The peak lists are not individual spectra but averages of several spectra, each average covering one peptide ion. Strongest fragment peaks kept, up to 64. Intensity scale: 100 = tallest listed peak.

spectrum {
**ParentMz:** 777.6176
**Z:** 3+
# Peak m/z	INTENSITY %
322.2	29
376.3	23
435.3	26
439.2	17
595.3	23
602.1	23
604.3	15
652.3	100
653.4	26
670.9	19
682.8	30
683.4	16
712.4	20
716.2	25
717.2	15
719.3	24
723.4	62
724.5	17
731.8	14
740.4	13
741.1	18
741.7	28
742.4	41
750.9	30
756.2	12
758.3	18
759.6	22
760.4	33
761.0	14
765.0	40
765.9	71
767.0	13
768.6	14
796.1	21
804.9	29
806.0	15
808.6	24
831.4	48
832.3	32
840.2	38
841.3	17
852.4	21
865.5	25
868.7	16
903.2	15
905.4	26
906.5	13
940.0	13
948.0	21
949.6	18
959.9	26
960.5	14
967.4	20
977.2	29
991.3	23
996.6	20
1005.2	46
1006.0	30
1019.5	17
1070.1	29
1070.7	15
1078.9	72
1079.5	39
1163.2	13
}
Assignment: C[+57.0215]DYYNDC[+57.0215]GDNSDEAGC[+57.0215]LFR
Confidence in the match: 99%
From protein: Low-density lipoprotein receptor-related protein 2 (Lrp2, P98158); Position in protein: 2761-2779; Protein's organism: Rattus norvegicus; Order taken from the database: C1-Y3, G8-S11
Fragment assignments: 652.3 is y5 | 1078.9 is b18++ | 723.4 is y6 | 831.4 is b14-H2O++ or b6 | 1005.2 is b17++ | 840.2 is b14++ | 750.9 is y13++ | 682.8 is b11++ | 804.9 is b13++ | 322.2 is y2 | 435.3 is y3 | 653.4 is y5 13C | 865.5 is y15++ | 716.2 is b5 | 808.6 is y14++ | 991.3 is b7 | 595.3 is y4 | 852.4 is y7 | 967.4 is y8 | 670.9 is y12++ | 724.5 is y6 13C | 439.2 is b3 | 868.7 is b15++ | 717.2 is b5 13C | 940.0 is b16-H2O++ | 740.4 is b12++

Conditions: The sample under study is from Rattus norvegicus. The experiment used CID for fragmentation. MS2 resolution: low (0.5 m/z tolerance).